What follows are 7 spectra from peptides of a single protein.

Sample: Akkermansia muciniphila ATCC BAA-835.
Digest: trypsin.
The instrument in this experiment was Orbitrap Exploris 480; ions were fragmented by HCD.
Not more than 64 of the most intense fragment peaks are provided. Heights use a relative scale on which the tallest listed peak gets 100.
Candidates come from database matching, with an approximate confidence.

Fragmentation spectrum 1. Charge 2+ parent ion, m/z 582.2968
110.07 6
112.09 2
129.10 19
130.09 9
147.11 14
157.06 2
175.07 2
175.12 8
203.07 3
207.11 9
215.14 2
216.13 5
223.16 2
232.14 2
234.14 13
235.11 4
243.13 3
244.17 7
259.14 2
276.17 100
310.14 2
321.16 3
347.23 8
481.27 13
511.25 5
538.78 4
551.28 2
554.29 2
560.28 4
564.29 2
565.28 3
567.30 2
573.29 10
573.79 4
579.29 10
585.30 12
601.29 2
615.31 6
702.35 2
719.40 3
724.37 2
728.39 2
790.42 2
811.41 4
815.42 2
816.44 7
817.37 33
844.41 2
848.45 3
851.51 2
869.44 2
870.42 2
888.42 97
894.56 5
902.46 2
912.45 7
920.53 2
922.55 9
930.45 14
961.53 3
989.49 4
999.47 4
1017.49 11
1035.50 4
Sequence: SDLERTDLSK
ID confidence: strong, 90%
Fragment annotation:
- 112.09: imm. R-NH3
- 129.10: y1-H2O
- 130.09: y1-NH3
- 147.11: y1
- 175.07: a2
- 203.07: b2
- 216.13: y2-H2O
- 234.14: y2
- 347.23: y3
- 481.27: y8++
- 538.78: y9++
- 573.29: precursor-H2O++
- 573.79: precursor-NH3++
- 601.29: b5
- 702.35: b6
- 719.40: y6
- 817.37: b7
- 848.45: y7
- 912.45: b8-H2O
- 930.45: b8
- 961.53: y8
- 989.49: a9
- 999.47: b9-H2O
- 1017.49: b9

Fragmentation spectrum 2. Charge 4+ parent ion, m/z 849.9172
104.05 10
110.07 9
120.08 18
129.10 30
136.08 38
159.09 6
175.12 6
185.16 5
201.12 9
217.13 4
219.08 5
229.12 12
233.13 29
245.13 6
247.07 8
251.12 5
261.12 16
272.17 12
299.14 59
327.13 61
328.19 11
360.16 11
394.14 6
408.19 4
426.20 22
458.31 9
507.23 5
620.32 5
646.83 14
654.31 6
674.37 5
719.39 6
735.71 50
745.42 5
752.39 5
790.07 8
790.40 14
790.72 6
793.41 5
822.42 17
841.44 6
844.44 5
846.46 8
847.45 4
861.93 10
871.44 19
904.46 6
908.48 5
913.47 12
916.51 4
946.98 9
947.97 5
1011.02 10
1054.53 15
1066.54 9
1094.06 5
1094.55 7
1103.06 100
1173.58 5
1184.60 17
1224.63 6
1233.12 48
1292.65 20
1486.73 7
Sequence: YYVLDMFPYPSGAGLHVGHPEGYTATDIVAR
ID confidence: very strong, 99%
Fragment annotation:
- 104.05: imm. M
- 110.07: imm. H
- 120.08: imm. F
- 136.08: imm. Y
- 175.12: y1
- 201.12: internal LD-CO
- 217.13: internal FP-CO
- 219.08: internal DM-CO
- 229.12: internal LD
- 233.13: internal PY-CO
- 245.13: internal FP
- 247.07: internal DM
- 261.12: internal PY
- 299.14: a2
- 327.13: b2
- 328.19: internal VLD
- 360.16: internal LDM
- 394.14: internal DMF
- 408.19: b3-H2O
- 426.20: b3
- 458.31: y4
- 507.23: internal LDMF
- 646.83: y12++
- 654.31: b5
- 674.37: y6
- 735.71: y22+++
- 745.42: y7
- 790.07: y23+++
- 790.40: y23+++ isotope
- 793.41: y15++
- 822.42: y24+++
- 846.46: y8
- 861.93: y16++
- 871.44: y25+++
- 946.98: y18++
- 1011.02: y20++
- 1054.53: y21++
- 1066.54: y10
- 1094.06: y22-H2O++
- 1094.55: y22-NH3++
- 1103.06: y22++
- 1184.60: y23++
- 1233.12: y24++
- 1292.65: y12
- 1486.73: y14

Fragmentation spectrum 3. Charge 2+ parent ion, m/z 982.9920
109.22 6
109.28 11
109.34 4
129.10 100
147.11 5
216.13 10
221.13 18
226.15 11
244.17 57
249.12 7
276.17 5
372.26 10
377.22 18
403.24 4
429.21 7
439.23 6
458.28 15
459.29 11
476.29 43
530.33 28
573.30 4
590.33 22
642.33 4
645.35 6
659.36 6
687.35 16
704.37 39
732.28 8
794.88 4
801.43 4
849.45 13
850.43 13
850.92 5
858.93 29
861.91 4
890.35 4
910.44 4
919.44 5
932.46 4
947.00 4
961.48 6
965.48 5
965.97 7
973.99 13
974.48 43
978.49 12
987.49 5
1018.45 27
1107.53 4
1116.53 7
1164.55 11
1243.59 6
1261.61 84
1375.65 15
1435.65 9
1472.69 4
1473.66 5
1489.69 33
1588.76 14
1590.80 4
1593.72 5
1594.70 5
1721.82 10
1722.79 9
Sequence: TFKVNNPGEEGFDASKPK
ID confidence: very strong, 99%
Fragment annotation:
- 129.10: y1-H2O
- 147.11: y1
- 216.13: internal SK
- 221.13: a2
- 226.15: y2-H2O
- 244.17: y2
- 249.12: b2
- 276.17: internal FK
- 372.26: y3
- 377.22: b3
- 458.28: b4-H2O
- 476.29: b4
- 530.33: y5
- 573.30: b5-NH3
- 590.33: b5
- 645.35: y6
- 687.35: b6-NH3
- 704.37: b6
- 794.88: y15++
- 801.43: b7
- 849.45: y8
- 858.93: y16++
- 932.46: y17++
- 973.99: precursor-H2O++
- 974.48: precursor-NH3++
- 978.49: y9
- 987.49: b9
- 1107.53: y10
- 1116.53: b10
- 1164.55: y11
- 1243.59: y12-H2O
- 1261.61: y12
- 1375.65: y13
- 1435.65: b13
- 1489.69: y14
- 1588.76: y15
- 1593.72: b15
- 1721.82: b16

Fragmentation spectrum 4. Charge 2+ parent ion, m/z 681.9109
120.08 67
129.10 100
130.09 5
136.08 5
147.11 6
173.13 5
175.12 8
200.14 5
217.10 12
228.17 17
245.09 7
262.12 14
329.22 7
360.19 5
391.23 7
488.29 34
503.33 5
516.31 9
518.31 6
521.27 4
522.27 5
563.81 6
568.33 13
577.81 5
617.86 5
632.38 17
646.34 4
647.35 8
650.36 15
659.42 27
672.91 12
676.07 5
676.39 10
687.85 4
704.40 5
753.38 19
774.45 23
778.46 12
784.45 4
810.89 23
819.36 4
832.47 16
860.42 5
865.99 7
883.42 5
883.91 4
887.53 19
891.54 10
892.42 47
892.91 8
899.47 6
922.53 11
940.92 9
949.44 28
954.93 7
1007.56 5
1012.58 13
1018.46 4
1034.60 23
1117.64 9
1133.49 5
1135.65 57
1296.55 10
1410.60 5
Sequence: VKTFLDGVTVRK
ID confidence: very strong, 99%
Fragment annotation:
- 120.08: imm. F
- 129.10: y1-H2O
- 130.09: y1-NH3
- 147.11: y1
- 228.17: b2
- 329.22: b3
- 503.33: y4
- 568.33: y10++
- 632.38: y11++
- 659.42: y6
- 672.91: precursor-H2O++
- 704.40: b6
- 774.45: y7
- 887.53: y8
- 1034.60: y9
- 1117.64: y10-H2O
- 1135.65: y10

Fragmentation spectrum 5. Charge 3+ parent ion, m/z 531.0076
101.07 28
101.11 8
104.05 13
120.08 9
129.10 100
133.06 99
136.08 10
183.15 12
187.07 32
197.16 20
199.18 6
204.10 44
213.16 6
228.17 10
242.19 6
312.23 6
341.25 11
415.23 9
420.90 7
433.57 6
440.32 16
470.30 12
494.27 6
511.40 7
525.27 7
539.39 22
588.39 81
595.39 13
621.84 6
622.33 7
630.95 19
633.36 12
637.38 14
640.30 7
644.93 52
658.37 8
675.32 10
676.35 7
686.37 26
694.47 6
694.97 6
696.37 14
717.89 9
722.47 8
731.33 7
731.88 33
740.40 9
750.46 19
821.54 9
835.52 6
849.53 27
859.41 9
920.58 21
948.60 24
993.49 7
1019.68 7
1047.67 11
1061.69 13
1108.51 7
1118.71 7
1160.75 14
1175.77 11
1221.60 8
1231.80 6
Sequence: KVIVVPGRLVNIVAN
ID confidence: very strong, 99%
Fragment annotation:
- 101.11: a1
- 133.06: y1
- 187.07: y2-NH3
- 204.10: y2
- 228.17: b2
- 312.23: internal VIV
- 341.25: b3
- 440.32: b4
- 511.40: a5
- 539.39: b5
- 588.39: b11++
- 637.38: internal PGRLVN
- 644.93: b12++
- 1175.77: b11

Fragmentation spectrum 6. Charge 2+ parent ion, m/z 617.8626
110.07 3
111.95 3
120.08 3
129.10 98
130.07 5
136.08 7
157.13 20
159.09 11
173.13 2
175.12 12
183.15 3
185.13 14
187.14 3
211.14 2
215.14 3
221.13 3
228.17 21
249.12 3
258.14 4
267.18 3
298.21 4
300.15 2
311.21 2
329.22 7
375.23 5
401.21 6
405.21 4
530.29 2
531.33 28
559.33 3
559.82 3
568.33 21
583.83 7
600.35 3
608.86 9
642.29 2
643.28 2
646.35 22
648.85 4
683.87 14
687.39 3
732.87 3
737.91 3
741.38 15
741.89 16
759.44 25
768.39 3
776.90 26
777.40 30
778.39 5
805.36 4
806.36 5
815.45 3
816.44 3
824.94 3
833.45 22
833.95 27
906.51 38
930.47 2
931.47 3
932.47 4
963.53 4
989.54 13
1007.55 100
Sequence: VKTFLDGVTVR
ID confidence: very strong, 99%
Fragment annotation:
- 120.08: imm. F
- 175.12: y1
- 211.14: b2-NH3
- 221.13: internal TF-CO
- 228.17: b2
- 249.12: internal TF
- 258.14: internal GVT
- 311.21: b3-H2O
- 329.22: b3
- 375.23: y3
- 531.33: y5
- 559.33: y10-H2O++
- 559.82: y10-NH3++
- 568.33: y10++
- 608.86: precursor-H2O++
- 646.35: y6
- 759.44: y7
- 906.51: y8
- 989.54: y9-H2O
- 1007.55: y9
Apparently also in the isolation window: AQRDNGYWTSLLKDSQAKPER (4+, m/z 616.57): y3 401.21, y5 600.35, b6 642.29, b7 805.36, y8 930.47

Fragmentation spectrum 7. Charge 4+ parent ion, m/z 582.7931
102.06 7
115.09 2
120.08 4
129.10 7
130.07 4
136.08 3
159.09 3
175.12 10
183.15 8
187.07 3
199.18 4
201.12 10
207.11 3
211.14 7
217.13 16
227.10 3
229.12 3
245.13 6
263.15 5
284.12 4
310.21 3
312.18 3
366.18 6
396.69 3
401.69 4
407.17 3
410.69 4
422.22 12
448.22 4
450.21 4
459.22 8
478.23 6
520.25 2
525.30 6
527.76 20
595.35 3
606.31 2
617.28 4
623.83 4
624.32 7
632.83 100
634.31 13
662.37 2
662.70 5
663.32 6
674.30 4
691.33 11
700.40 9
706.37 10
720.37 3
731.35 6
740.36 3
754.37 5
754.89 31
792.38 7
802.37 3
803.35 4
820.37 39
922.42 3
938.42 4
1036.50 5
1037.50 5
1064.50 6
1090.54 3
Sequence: QRYWGEPFPIVWEDGRHR
ID confidence: very strong, 99%
Fragment annotation:
- 102.06: imm. E
- 120.08: imm. F
- 136.08: imm. Y
- 159.09: imm. W
- 175.12: y1
- 183.15: internal PI-CO
- 187.07: internal GE
- 211.14: internal PI
- 217.13: internal PF-CO
- 227.10: internal EP
- 245.13: internal PF
- 263.15: y4++
- 284.12: internal GEP
- 310.21: internal PIV
- 312.18: y2
- 401.69: b6-H2O++
- 407.17: internal YWG
- 410.69: b6++
- 422.22: y10+++
- 450.21: b7-H2O++
- 459.22: b7++
- 478.23: y7++
- 525.30: y4
- 527.76: y8++
- 606.31: a4
- 617.28: b4-NH3
- 623.83: y10-H2O++
- 624.32: y10-NH3++
- 632.83: y10++
- 634.31: b4
- 674.30: b5-NH3
- 691.33: b5
- 706.37: y11++
- 740.36: internal PIVWED
- 754.89: y12++
- 792.38: a6
- 803.35: b6-NH3
- 820.37: b6
- 922.42: b15-NH3++
- 938.42: y7-NH3
- 1036.50: y8-H2O
- 1037.50: y8-NH3
- 1064.50: b8

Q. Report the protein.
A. Leucine--tRNA ligase (leuS, B2UM29).

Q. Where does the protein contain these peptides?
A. TFKVNNPGEEGFDASKPK (26-43), YYVLDMFPYPSGAGLHVGHPEGYTATDIVAR (44-74), SDLERTDLSK (324-333), QRYWGEPFPIVWEDGRHR (458-475), VKTFLDGVTVR (832-842), VKTFLDGVTVRK (832-843), KVIVVPGRLVNIVAN (843-857).

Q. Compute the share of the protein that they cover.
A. Of 857 residues, they cover 103 (12%).